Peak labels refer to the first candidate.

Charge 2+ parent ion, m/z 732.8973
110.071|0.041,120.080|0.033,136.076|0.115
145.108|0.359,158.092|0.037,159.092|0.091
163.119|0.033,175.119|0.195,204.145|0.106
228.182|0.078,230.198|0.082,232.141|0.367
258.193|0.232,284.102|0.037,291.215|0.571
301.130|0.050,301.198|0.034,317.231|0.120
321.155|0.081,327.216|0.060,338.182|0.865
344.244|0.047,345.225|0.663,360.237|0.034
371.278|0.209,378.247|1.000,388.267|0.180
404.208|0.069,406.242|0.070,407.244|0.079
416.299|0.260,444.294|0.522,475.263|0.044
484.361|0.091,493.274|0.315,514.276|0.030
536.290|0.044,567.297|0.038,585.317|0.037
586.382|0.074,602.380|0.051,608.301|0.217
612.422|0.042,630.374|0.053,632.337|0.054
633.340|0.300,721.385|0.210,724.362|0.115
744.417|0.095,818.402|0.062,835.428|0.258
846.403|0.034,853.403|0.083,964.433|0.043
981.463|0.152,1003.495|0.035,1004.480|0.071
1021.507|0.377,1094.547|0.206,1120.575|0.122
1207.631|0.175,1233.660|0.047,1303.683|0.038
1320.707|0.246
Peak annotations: 291.215: y1 +K(+144.10), 378.247: y2 +S, 493.274: y3 +D, 608.301: y4 +D, 721.385: y5 +L, 835.428: y6 +N, 1021.507: y7 +W, 1120.575: y8 +V, 1233.660: y9 +L, 232.141: b1 +(+144.10)-S, 345.225: b2 +L, 444.294: b3 +V, 630.374: b4 +W, 744.417: b5 +N, 360.237: y2-H2O, 475.263: y3-H2O, 818.402: y6-NH3, 1003.495: y7-H2O, 1004.480: y7-NH3, 327.216: b2-H2O, 204.145: a1, 317.231: a2, 416.299: a3, 602.380: a4, 301.130: int(WN), 159.092: imm(W), 145.108: cleaved tag
Interpretation: (+144.10)-SLVWNLDDSK(+144.10)
Confidence in the match: firm, 99%
Mods: an iTRAQ 4-plex tag on the N-terminus and an iTRAQ 4-plex tag on K10 | Theoretical neutral mass: 1463.7864 Da | Explained intensity: 59% | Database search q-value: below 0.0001 | Taxon: Mus musculus | Measured neutral mass: 1463.780 Da | Residues whose order the peaks leave open: none

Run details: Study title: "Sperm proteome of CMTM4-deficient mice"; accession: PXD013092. Source species: Mus musculus. Sample conditions: material: sperm; itraq mix: Cmtm4 knockout and wild type. Digested with trypsin. For these measurements the instrument was Q Exactive.